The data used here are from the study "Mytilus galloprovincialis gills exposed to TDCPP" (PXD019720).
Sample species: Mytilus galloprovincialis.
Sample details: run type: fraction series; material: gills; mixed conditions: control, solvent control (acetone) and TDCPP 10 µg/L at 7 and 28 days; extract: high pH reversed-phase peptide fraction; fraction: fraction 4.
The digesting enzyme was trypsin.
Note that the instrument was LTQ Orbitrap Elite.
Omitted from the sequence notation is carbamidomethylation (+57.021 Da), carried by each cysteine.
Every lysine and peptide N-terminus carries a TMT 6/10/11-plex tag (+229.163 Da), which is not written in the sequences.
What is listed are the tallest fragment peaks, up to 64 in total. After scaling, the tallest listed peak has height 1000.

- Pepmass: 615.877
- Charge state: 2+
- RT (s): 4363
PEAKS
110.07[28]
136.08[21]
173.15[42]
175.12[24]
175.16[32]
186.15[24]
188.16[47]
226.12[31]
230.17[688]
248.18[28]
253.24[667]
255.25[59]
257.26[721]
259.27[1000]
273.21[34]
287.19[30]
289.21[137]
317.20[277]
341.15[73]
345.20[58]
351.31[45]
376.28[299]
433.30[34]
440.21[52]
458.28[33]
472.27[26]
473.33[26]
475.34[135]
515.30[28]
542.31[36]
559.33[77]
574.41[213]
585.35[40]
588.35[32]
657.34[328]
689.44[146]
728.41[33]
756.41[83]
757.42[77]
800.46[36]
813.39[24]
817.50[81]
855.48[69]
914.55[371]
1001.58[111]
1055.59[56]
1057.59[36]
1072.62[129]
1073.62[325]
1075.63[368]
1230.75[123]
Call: SPQDVVK (confidence 99%)
Calculated monoisotopic mass: 1229.7385 Da | Intensity explained: 42% | Bond coverage: 6 of 6 | Protein: Calcium binding protein 39 (MGAL_10B079328, A0A8B6E768) | Position in protein: 10-16 | Neutral mass: 1229.739 Da
Identified fragments:
mz,ion
230.17,whole tag
914.55,y6
657.34,b4
376.28,y1
317.20,b1
574.41,y3
689.44,y4
289.21,a1
475.34,y2
1230.75,p
756.41,b5
817.50,y5
341.15,int PQD
855.48,b6
440.21,int PQDV
542.31,b3
728.41,a5